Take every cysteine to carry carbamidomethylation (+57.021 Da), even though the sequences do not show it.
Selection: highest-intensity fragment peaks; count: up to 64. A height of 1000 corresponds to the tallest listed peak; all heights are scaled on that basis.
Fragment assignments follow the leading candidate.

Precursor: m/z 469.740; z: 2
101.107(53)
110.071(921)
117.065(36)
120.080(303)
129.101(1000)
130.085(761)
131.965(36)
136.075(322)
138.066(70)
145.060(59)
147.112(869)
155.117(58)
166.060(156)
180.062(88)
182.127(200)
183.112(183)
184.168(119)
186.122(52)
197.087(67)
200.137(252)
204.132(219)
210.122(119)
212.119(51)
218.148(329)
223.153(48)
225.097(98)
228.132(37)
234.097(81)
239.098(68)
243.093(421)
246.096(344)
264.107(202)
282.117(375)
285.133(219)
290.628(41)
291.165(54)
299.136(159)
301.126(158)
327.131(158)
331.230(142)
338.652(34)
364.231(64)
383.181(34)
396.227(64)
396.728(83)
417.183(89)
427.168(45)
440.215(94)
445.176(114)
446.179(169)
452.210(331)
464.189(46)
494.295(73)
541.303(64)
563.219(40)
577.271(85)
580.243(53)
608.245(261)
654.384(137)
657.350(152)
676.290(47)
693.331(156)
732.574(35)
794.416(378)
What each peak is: 147.112 -> y1 +K, 218.148 -> y2 +A, 331.230 -> y3 +L, 494.295 -> y4 +Y, 657.350 -> y5 +Y, 794.416 -> y6 +H, 145.060 -> b2 +GS, 282.117 -> b3 +H, 445.176 -> b4 +Y, 608.245 -> b5 +Y, 129.101 -> y1-H2O, 130.085 -> y1-NH3, 200.137 -> y2-H2O, 264.107 -> b3-H2O, 427.168 -> b4-H2O, 117.065 -> a2, 417.183 -> a4, 580.243 -> a5, 225.097 -> internal SH, 299.136 -> internal YY-CO, 301.126 -> internal HY, 327.131 -> internal YY, 440.215 -> internal YYL, 464.189 -> internal HYY, 577.271 -> internal HYYL, 101.107 -> imm(K), 110.071 -> imm(H), 136.075 -> imm(Y)
Candidate: GSHYYLAK
Match probability: 0.99
Molecular formula: C44H63N11O12
Intensity explained: 63%
Cleavages seen: 6 of 7
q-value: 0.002

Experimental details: Digest: trypsin. What were the spectra measured on? Q Exactive. Fragments with a clear isotope pattern were recalculated as singly charged ions.